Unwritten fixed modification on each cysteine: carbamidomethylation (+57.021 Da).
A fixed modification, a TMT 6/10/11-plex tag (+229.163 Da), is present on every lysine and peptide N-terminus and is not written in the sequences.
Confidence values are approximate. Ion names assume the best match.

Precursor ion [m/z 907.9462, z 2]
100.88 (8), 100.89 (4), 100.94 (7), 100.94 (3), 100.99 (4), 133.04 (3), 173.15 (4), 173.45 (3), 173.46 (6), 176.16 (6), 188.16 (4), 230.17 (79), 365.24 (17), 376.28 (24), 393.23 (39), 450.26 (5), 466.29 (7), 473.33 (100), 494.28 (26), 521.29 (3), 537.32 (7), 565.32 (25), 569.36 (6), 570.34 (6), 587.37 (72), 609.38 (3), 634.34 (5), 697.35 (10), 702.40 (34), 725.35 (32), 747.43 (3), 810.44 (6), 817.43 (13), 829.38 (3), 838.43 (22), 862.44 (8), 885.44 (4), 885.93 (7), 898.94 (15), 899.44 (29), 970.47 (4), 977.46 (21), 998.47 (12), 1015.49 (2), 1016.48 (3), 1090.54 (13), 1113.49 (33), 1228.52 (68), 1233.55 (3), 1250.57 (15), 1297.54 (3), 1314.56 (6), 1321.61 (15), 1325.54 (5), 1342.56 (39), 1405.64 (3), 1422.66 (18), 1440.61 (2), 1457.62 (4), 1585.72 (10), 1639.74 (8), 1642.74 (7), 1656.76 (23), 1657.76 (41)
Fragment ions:
376.28  y1
473.33  y2
587.37  y3
702.40  y4
817.43  y5
977.46  y6
1090.54  y7
1250.57  y8
1321.61  y9
1422.66  y10
393.23  b1
494.28  b2
565.32  b3
725.35  b4
838.43  b5
998.47  b6
1113.49  b7
1228.52  b8
1342.56  b9
569.36  y3-18
570.34  y3-17
1233.55  y8-17
1405.64  y10-17
1325.54  b9-17
365.24  a1
466.29  a2
537.32  a3
697.35  a4
810.44  a5
970.47  a6
1314.56  a9
898.94  prec-18^2
899.44  prec-17^2
133.04  imm. C(cam)
230.17  cleaved tag
Match: YTACLCDDNPK
Posterior probability: 99%
Monoisotopic mass: 1813.8745 Da
Precursor error: +1.9 ppm
Matched intensity: 81%
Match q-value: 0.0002
From protein: Prolactin-inducible protein (PIP, P12273)
Location: 86-96
Species: Homo sapiens
Observed mass: 1813.878 Da
Residues whose order the peaks leave open: none

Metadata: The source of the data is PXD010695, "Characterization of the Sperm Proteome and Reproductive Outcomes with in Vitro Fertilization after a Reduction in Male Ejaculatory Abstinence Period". The analysed material came from Homo sapiens. Sample conditions: material: sperm from semen; clinical group: normal. Digestion enzyme: trypsin. The instrument in this experiment was Orbitrap Fusion; ions were fragmented by HCD.